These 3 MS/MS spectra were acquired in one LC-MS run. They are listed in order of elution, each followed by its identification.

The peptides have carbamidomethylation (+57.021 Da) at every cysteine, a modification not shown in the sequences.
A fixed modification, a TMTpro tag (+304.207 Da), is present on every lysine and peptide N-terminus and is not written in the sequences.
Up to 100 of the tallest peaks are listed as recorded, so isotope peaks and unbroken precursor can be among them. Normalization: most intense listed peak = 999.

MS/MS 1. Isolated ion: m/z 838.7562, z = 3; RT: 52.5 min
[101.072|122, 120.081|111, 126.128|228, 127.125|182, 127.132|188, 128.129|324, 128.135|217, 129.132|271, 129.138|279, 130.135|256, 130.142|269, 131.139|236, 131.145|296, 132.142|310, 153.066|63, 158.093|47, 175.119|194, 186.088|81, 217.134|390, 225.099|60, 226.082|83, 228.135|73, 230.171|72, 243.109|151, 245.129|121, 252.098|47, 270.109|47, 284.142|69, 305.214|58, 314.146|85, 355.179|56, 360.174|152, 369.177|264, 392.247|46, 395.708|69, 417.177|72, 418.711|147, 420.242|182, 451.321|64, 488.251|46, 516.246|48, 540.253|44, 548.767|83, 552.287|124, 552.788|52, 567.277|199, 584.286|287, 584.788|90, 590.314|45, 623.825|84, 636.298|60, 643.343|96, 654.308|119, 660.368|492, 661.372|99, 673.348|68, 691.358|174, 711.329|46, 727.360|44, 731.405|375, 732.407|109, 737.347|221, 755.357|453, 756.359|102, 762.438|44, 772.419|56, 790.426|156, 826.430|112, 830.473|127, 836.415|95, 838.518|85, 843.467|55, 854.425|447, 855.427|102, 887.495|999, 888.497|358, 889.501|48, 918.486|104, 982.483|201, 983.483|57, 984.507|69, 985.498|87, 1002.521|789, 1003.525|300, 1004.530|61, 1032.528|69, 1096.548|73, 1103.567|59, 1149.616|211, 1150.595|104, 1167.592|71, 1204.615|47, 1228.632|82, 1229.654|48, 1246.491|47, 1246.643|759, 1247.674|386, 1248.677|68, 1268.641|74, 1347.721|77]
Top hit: DM[+15.9949]STVQNATPFN[+0.9840]GVAPSTTVR
Confidence: probable, 90%
Monoisotopic mass: 2513.2393 Da | Error: +3.0 ppm | Bonds covered: 13 of 20 | Order not shown by the fragments: N7-T9, P10-F11, P16-V20
Annotated peaks:
887.495 y9
1002.521 y10
1246.643 y12
660.368 y6
755.357 b4
854.425 b5
217.134 PF-CO internal
731.405 y7
888.497 y9 iso1
128.129 tag reporter
132.142 tag reporter
1003.525 y10 iso1
131.145 tag reporter
129.138 tag reporter
129.132 tag reporter
130.142 tag reporter
130.135 tag reporter
131.139 tag reporter
126.128 tag reporter
737.347 b4-H2O
128.135 tag reporter
982.483 b6
567.277 b2
175.119 y1
127.132 tag reporter
420.242 b1
127.125 tag reporter
691.358 b4-CH4SO
790.426 b5-CH4SO
243.109 QN internal
830.473 y8
101.072 imm(Q)
245.129 PF internal
654.308 b3
826.430 a5
120.081 imm(F)
732.407 y7 iso1
918.486 b6-CH4SO
855.427 b5 iso1
756.359 b4 iso1
661.372 y6 iso1
643.343 y6-NH3
836.415 b5-H2O
985.498 y10-NH3
314.146 QNA internal
623.825 y12++
1228.632 y12-H2O
186.088 NA internal
228.135 VQ internal
417.177 PFN[+0.9840]G internal
984.507 y10-H2O
1032.528 b7-CH4SO
1004.530 y10 iso2
636.298 b3-H2O
1103.567 b8-CH4SO
305.214 whole tag
983.483 b6 iso1
516.246 PFN[+0.9840]GV internal
889.501 y9 iso2
158.093 y1-NH3
1204.615 b9-CH4SO
392.247 a1
590.314 b3-CH4SO
727.360 a4

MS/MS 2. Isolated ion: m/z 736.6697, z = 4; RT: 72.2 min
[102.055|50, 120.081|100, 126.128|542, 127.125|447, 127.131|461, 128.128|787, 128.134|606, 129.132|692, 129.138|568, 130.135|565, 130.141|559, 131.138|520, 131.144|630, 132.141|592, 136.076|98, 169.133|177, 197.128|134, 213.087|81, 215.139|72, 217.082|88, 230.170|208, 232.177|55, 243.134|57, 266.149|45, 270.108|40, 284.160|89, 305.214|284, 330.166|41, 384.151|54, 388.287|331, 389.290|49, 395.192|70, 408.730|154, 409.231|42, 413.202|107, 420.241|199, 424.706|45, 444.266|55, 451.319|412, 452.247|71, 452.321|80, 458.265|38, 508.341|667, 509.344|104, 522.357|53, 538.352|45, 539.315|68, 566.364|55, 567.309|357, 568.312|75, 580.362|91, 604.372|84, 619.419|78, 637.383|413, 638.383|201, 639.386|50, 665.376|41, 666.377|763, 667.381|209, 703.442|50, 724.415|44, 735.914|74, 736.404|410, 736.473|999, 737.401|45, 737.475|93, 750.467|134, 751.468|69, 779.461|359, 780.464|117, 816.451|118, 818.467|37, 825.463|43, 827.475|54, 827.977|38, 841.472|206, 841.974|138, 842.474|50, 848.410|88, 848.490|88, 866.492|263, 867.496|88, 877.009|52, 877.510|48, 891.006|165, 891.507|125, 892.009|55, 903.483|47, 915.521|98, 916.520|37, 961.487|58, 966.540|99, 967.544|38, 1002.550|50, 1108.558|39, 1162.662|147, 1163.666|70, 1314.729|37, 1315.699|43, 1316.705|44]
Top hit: DFVISPDGNKVPVSELEGK at M+1
Confidence: secure, 99%
Monoisotopic mass: 2941.6582 Da | Bonds covered: 12 of 18 | Order not shown by the fragments: P6-K10, P12-V13, S14-E15
Annotated peaks:
128.128 tag reporter
666.377 b3
129.132 tag reporter
508.341 y2
131.144 tag reporter
128.134 tag reporter
132.141 tag reporter
129.138 tag reporter
130.135 tag reporter
130.141 tag reporter
126.128 tag reporter
131.138 tag reporter
127.131 tag reporter
127.125 tag reporter
637.383 y3
451.319 y1
779.461 b4
567.309 b2
305.214 whole tag
866.492 b5
667.381 b3 iso1
841.472 b10++
638.383 y3 iso1
420.241 b1
169.133 VP-CO internal
891.006 b11++
1162.662 y8
841.974 b10++ iso1
750.467 y4
197.128 VP internal
891.507 b11++ iso1
816.451 PDGNK internal
780.464 b4 iso1
413.202 ISPD internal
509.344 y2 iso1
120.081 imm(F)
966.540 y6
915.521 PDGNKV internal
284.160 PVS internal
867.496 b5 iso1
848.490 b5-H2O
217.082 SE internal
604.372 GNK internal
213.087 PD internal
452.321 y1 iso1
568.312 b2 iso1
215.139 EL-CO internal
1163.666 y8 iso1
751.468 a4
539.315 a2
243.134 EL internal
892.009 b11++ iso2
384.151 PDGN internal
102.055 imm(E)
703.442 GNKV internal
842.474 b10++ iso2
639.386 y3 iso2
266.149 PVS-H2O internal
330.166 SEL internal
270.108 PDG internal
967.544 y6 iso1
916.520 PDGNKV internal iso1

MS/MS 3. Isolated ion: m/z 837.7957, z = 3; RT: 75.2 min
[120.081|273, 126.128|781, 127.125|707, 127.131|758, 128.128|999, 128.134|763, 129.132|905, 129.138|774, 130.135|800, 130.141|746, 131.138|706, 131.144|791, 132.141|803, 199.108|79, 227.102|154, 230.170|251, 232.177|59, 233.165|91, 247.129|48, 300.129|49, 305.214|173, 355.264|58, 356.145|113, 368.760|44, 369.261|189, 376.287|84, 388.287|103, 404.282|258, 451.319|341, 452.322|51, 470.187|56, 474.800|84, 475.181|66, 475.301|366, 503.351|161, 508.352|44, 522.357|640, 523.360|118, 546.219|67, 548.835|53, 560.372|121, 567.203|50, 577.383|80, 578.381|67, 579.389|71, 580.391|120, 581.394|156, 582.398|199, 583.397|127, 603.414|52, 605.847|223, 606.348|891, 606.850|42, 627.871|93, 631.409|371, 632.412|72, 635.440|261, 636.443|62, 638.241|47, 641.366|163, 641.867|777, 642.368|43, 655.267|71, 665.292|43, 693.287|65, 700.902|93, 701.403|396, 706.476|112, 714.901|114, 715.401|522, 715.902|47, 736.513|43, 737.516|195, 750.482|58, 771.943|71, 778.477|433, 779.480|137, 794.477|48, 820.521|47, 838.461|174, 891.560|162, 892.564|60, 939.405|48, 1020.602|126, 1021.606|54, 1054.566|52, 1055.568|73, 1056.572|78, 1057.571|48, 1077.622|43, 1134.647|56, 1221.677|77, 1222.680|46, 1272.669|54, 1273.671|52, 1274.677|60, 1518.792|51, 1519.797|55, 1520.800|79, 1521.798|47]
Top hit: VVGAFLEGGSPEENNAIAK at M+1
Confidence: secure, 98%
Monoisotopic mass: 2509.3673 Da | Bonds covered: 15 of 18 | Order not shown by the fragments: P11-N14
Annotated peaks:
128.128 tag reporter
129.132 tag reporter
132.141 tag reporter
130.135 tag reporter
131.144 tag reporter
126.128 tag reporter
129.138 tag reporter
128.134 tag reporter
127.131 tag reporter
130.141 tag reporter
127.125 tag reporter
131.138 tag reporter
522.357 y2
778.477 b5
631.409 b4
451.319 y1
120.081 imm(F)
635.440 y3
404.282 b1
305.214 whole tag
891.560 b6
503.351 b2
779.480 b5 iso1
1020.602 b7
560.372 b3
523.360 y2 iso1
356.145 PEE internal
706.476 y4
376.287 a1
1221.677 b10
632.412 b4 iso1
655.267 PEENNA internal
636.443 y3 iso1
1274.677 y9-NH3 iso2
892.564 b6 iso1
750.482 a5
1134.647 b9
470.187 PEEN internal
1272.669 y9-NH3
1021.606 b7 iso1
603.414 a4
1273.671 y9-NH3 iso1
452.322 y1 iso1
300.129 NNA internal
820.521 y5
1222.680 b10 iso1
1077.622 b8

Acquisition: Species of origin: Arabidopsis thaliana. The sample: material: seedlings; medium: MS solid medium. Protein digestion was performed with trypsin. Fragmentation by HCD; spectra measured on Q Exactive HF.